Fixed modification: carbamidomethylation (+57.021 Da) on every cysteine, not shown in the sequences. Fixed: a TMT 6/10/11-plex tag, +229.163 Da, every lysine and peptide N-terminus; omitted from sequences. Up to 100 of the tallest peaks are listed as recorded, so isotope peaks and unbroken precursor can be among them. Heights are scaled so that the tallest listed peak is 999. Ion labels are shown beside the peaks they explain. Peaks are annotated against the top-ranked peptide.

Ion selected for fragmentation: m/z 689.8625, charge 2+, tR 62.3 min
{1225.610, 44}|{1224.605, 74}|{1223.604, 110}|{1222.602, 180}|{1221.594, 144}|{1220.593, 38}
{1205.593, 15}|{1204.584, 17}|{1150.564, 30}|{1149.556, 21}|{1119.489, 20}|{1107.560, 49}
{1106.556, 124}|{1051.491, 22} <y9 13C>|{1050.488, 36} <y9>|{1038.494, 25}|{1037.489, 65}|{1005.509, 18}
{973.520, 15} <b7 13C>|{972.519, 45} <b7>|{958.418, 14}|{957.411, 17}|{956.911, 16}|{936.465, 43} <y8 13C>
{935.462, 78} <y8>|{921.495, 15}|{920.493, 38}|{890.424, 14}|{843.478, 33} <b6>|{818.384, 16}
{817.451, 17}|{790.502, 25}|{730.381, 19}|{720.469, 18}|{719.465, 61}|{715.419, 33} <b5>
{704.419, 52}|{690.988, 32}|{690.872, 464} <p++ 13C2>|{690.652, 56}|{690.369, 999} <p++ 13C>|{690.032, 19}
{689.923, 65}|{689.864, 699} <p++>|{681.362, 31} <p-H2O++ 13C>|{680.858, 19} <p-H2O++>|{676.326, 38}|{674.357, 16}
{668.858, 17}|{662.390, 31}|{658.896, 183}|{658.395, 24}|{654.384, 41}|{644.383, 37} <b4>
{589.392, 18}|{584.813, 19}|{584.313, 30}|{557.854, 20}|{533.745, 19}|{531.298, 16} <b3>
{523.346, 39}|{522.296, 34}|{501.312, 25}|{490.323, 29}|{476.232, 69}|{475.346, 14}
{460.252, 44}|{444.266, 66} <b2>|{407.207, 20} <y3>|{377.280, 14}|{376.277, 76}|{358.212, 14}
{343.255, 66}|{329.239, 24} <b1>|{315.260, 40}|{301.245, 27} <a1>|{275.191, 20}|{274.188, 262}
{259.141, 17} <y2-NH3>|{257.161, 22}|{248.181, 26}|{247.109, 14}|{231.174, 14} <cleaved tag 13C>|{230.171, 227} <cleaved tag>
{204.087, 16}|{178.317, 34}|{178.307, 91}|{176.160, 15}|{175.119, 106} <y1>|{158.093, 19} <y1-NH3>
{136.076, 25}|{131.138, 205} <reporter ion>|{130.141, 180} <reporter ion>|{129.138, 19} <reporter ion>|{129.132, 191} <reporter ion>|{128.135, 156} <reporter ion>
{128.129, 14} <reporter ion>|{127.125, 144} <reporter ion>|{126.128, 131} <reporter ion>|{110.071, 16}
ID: VDSLAQEMTR, probability 99%
PTMs: only the fixed ones
Molecular formula: C54[13C]4H100N15[15N]O20S
Intensity explained: 59%
Bonds covered: 8 of 9
Neutral mass: 1377.710 Da
Order not shown by the fragments: M8-T9
Probable second peptide in the scan: IFVDTDADVR/2 at m/z 690.37, with 274.188 y2, 460.252 y4, 490.323 b2, 589.392 b3, 676.326 y6, 704.419 b4, 890.424 y8, 920.493 b6, 1037.489 y9, 1106.556 b8

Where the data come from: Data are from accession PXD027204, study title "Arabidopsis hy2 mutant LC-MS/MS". The sample was taken from Arabidopsis thaliana. Enzymatic digestion was performed using trypsin. The fragmentation method was HCD, and the measurements were made on Orbitrap Fusion Lumos.